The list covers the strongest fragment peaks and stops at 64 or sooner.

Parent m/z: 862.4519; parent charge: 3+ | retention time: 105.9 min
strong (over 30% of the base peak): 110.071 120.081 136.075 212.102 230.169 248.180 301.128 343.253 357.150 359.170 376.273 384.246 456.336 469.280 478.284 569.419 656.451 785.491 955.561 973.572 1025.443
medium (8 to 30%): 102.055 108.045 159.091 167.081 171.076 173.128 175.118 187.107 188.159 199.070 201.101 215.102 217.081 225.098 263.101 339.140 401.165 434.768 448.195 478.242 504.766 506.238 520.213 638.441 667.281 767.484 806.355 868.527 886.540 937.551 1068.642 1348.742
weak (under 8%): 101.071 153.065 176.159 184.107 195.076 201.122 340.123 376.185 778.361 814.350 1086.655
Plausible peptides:
  (tmt)-LILSETSIFDVLPNFFYHSN: confident, 99%
Elemental formula: C120[13C]4H182N25[15N]O34
Calculated monoisotopic mass: 2584.3416 Da
Precursor mass error: -3.0 ppm
Share of listed intensity explained: 75%
Bond coverage: 14 of 19
Protein: Acetyl-CoA carboxylase 1 (Acaca, Q5SWU9)
Neutral mass: 2584.334 Da
Termini: one end was not made by the enzyme
Peak annotations:
- 955.56: b7-H2O
- 120.08: Imm-F
- 110.07: Imm-H
- 569.42: b3
- 230.17: intact tag
- 212.10: int. PN
- 357.15: y3
- 456.34: b2
- 301.13: int. YH
- 136.08: Imm-Y
- 973.57: b7
- 656.45: b4
- 343.25: b1
- 359.17: int. PNF
- 785.49: b5
- 1025.44: y8
- 886.54: b6
- 225.10: int. HS
- 638.44: b4-H2O
- 263.10: int. FD
- 339.14: y3-H2O
- 520.21: y4
- 1068.64: b8-H2O
- 806.36: int. PNFFYH
- 868.53: b6-H2O
- 173.13: int. LS-CO
- 187.11: int. DV-CO
- 102.06: Imm-E
- 1348.74: b10
- 199.07: int. SE-H2O
- 448.20: int. FYH
- 767.48: b5-H2O
- 215.10: int. DV
- 217.08: int. SE
- 506.24: int. PNFF
- 667.28: y5
- 184.11: int. PN-CO
- 340.12: y3-NH3
- 201.12: int. LS
- 1086.66: b8
- 814.35: y6
- 376.19: int. IFD

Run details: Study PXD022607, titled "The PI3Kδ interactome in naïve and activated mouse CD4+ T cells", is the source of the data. This sample is of Mus musculus origin. Conditions of this sample: material: CD4+ T cell blasts; extract: streptavidin affinity purification; mixed: p110δ-AviTag vs control pull-down, unstimulated vs TCR-stimulated. The peptides come from proteins digested with trypsin. Spectra were acquired by HCD fragmentation; the instrument was Q Exactive Plus.